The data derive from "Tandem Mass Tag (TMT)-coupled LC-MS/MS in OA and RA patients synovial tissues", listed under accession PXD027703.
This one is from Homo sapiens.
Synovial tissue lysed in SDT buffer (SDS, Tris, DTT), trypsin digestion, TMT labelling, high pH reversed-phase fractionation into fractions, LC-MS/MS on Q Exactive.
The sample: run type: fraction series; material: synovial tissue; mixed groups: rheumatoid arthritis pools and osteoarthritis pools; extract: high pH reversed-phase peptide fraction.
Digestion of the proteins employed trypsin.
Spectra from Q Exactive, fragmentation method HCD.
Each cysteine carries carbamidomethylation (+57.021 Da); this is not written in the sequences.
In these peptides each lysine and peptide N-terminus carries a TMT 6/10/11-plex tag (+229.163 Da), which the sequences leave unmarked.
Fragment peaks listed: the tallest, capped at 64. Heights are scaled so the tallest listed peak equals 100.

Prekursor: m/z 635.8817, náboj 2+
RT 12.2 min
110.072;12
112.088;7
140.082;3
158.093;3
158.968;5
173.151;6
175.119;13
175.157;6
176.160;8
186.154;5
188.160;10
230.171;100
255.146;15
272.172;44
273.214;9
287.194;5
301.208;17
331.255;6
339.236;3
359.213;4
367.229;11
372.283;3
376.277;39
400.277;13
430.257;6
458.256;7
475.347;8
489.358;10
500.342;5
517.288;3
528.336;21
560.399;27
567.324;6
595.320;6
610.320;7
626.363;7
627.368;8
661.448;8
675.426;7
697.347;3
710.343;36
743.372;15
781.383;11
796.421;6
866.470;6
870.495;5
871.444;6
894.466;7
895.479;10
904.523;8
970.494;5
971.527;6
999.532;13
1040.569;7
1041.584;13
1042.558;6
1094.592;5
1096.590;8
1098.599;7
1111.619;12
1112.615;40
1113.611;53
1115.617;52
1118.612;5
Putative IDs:
1. HNESVVK, good
Modifications: only the fixed ones; Chemical formula: C50[13C]8H97N13[15N]2O16; Monoisotopic mass: 1269.7447 Da; Error: +3.3 ppm; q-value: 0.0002; Protein's organism: Homo sapiens; Order taken from the database: N2-E3
Assigned peaks:
110.072;12 "immonium H"
112.088;7 "unassigned"
140.082;3 "unassigned"
158.093;3 "unassigned"
158.968;5 "unassigned"
173.151;6 "unassigned"
175.119;13 "unassigned"
175.157;6 "unassigned"
176.160;8 "unassigned"
186.154;5 "unassigned"
188.160;10 "unassigned"
230.171;100 "intact tag"
255.146;15 "unassigned"
272.172;44 "unassigned"
273.214;9 "unassigned"
287.194;5 "unassigned"
301.208;17 "unassigned"
331.255;6 "unassigned"
339.236;3 "a1"
359.213;4 "unassigned"
367.229;11 "b1"
372.283;3 "unassigned"
376.277;39 "y1"
400.277;13 "unassigned"
430.257;6 "unassigned"
458.256;7 "unassigned"
475.347;8 "y2"
489.358;10 "unassigned"
500.342;5 "unassigned"
517.288;3 "unassigned"
528.336;21 "unassigned"
560.399;27 "unassigned"
567.324;6 "unassigned"
595.320;6 "unassigned"
610.320;7 "b3"
626.363;7 "unassigned"
627.368;8 "prec-NH3++"
661.448;8 "y4"
675.426;7 "unassigned"
697.347;3 "b4"
710.343;36 "unassigned"
743.372;15 "unassigned"
781.383;11 "unassigned"
796.421;6 "b5"
866.470;6 "unassigned"
870.495;5 "unassigned"
871.444;6 "unassigned"
894.466;7 "unassigned"
895.479;10 "b6"
904.523;8 "y6"
970.494;5 "unassigned"
971.527;6 "unassigned"
999.532;13 "unassigned"
1040.569;7 "unassigned"
1041.584;13 "unassigned"
1042.558;6 "unassigned"
1094.592;5 "unassigned"
1096.590;8 "unassigned"
1098.599;7 "unassigned"
1111.619;12 "unassigned"
1112.615;40 "unassigned"
1113.611;53 "unassigned"
1115.617;52 "unassigned"
1118.612;5 "unassigned"